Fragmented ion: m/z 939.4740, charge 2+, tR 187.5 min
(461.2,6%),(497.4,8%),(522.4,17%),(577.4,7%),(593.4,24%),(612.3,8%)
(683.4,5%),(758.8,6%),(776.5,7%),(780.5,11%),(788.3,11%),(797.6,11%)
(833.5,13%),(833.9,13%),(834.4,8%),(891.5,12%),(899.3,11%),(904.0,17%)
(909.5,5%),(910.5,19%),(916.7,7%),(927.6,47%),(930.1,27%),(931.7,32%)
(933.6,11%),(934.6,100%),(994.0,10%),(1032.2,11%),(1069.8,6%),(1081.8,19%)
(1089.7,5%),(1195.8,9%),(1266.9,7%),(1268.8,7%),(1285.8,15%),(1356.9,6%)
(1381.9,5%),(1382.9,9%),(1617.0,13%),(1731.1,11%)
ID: LVNGIDANFPPFAFIDK (confident)
Calculated monoisotopic mass: 1876.9723 Da; Precursor mass error: -20.7 ppm; Intensity explained: 58%; Bond coverage: 10 of 16; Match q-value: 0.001; Protein match: Amino acid ABC transporter substrate-binding protein (DSCO28_45190, A0A5K7ZUP0); Location: 27-43
Assigned peaks:
y4	522.4
y5	593.4
y8	934.6
y9	1081.8
y10	1195.8
y11	1266.9
y12	1381.9
y14²⁺	776.5
y15²⁺	833.5
b5	497.4
b6	612.3
b7	683.4
b8	797.6
b12	1285.8
b13	1356.9
b15	1617.0
b8-NH3	780.5
b9-NH3	927.6
b12-NH3	1268.8

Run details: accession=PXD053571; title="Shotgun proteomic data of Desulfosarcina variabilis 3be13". Organism of origin: Desulfosarcina variabilis str. Montpellier. Experimental condition: strain: 3be13; material: cell pellet. Enzyme: trypsin. Instrument | Bruker Daltonics amaZon series. Fragments were measured at unit resolution, so match them within 0.5 m/z.